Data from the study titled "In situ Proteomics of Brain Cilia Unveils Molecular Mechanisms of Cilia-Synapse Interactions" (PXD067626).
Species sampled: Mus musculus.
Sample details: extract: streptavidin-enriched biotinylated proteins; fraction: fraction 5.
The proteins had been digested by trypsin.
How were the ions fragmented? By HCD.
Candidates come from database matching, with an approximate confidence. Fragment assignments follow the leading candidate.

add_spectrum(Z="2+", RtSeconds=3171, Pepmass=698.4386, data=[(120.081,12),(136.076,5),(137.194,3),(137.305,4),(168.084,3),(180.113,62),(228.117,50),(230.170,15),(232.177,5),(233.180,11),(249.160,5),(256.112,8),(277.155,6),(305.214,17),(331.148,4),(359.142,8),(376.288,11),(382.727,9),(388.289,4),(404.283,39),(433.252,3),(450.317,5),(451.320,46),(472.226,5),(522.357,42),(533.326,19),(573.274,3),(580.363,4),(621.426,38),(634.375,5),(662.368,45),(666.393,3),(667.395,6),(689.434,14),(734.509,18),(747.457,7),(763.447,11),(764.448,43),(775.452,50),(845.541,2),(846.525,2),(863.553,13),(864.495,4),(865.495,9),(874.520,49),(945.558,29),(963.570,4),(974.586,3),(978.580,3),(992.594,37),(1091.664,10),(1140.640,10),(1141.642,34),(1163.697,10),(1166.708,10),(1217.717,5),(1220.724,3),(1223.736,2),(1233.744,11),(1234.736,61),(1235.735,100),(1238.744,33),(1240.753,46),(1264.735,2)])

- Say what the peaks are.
  451.320 [y_1 +K[TMTpro]], 522.357 [y_2 +A], 621.426 [y_3 +V], 734.509 [y_4 +I], 863.553 [y_5 +E], 992.594 [y_6 +E], 404.283 [b_1 +[TMTpro]-V], 533.326 [b_2 +E], 662.368 [b_3 +E], 775.452 [b_4 +I], 874.520 [b_5 +V], 945.558 [b_6 +A], 845.541 [y_5-18], 846.525 [y_5-17], 974.586 [y_6-18], 376.288 [a_1], 634.375 [a_3], 747.457 [a_4], 689.434 [parent-18^2], 305.214 [tag ion]

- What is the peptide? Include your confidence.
  [TMTpro]-VEEIVAK[TMTpro]
Est. probability: 0.95

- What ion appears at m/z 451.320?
  m/z: 451.320 | Ion: y_1 | Description: the last residue (K), charge 1+

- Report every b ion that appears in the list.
  b1, b2, b3, b4, b5 and b6.

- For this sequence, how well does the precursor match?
  Expected m/z 698.4388; deviation -0.3 ppm.